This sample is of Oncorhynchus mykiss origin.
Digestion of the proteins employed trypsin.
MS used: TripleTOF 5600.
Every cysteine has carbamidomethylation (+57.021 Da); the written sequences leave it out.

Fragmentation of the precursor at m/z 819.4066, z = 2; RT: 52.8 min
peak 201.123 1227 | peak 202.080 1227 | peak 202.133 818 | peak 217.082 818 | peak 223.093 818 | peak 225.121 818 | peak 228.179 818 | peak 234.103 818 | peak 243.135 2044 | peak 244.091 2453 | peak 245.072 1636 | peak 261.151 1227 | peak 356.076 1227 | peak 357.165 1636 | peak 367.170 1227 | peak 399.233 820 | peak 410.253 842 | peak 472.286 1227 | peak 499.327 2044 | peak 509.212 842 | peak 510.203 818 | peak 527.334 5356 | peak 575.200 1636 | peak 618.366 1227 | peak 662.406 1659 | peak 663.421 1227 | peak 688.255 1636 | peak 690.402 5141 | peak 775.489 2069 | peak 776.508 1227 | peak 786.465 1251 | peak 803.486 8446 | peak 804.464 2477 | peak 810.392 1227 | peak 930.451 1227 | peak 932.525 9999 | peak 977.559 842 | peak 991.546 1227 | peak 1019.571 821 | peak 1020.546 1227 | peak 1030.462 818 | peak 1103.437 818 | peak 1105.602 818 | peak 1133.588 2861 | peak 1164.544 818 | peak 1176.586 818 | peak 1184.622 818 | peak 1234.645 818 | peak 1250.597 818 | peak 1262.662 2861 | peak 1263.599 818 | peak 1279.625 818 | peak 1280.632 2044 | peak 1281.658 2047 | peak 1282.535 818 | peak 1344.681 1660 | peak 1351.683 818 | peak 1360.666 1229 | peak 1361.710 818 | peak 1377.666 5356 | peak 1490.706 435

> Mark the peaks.
int(ES) 217.082
a_2 228.179
y_2-H2O 243.135
y_2 261.151
b_4-H2O 410.253
b_5 527.334
a_6 662.406
b_6 690.402
a_7 775.489
b_7-NH3 786.465
b_7 803.486
p-H2O²⁺ 810.392
b_8 932.525
b_9 1019.571
b_10 1133.588
b_11 1262.662
b_12-NH3 1360.666
b_12 1377.666

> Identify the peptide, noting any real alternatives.
RVATVYLESNEDEI - 99%

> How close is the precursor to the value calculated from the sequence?
Error +2.6 ppm vs. calculated m/z 819.4045.

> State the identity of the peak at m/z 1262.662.
mz=1262.662; ion=b_11; description=the first 11 residues (RVATVYLESNE), charge 1+

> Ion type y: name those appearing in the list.
y2.

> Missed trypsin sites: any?
1 missed, following R1.